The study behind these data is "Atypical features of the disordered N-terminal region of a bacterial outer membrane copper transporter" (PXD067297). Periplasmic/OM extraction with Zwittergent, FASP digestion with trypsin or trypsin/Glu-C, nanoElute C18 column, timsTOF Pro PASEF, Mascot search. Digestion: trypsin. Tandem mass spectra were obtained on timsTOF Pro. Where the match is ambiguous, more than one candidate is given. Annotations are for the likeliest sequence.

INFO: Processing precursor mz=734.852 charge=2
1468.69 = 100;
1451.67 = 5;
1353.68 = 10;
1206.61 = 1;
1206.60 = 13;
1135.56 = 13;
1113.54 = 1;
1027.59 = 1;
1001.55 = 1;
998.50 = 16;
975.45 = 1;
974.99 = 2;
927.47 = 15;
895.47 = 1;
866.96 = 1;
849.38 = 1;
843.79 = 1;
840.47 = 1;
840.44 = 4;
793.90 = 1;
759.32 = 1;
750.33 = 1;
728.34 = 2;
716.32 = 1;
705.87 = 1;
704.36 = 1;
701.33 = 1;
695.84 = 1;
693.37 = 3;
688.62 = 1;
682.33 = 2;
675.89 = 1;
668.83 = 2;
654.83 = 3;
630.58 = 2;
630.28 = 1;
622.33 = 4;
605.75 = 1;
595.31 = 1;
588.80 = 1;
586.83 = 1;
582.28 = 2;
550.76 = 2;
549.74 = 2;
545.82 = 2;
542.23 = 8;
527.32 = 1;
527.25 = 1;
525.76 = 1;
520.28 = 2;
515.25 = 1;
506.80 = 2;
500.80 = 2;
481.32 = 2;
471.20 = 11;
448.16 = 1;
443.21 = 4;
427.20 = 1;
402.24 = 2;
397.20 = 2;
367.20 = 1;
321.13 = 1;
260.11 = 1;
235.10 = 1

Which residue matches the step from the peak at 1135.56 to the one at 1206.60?
The residue matching the gap of 71.04 is alanine (A), residue mass 71.04.

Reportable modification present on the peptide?
Nope.

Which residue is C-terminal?
R, arginine.

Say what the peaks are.
1468.69 p; 998.50 y9; 927.47 y8; 1206.60 y11; 1135.56 y10; 471.20 b4; 1353.68 y12; 542.23 b5; 840.44 y7; 622.33 y5; 693.37 y6; 402.24 y3; 668.83 y12-17(2+); 235.10 a2

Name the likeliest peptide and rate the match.
DFAHASFAYGLNR [99%]

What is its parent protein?
Isocitrate dehydrogenase [NADP] (CCNA_02607, A0A0H3C9I5), residues 189 to 201.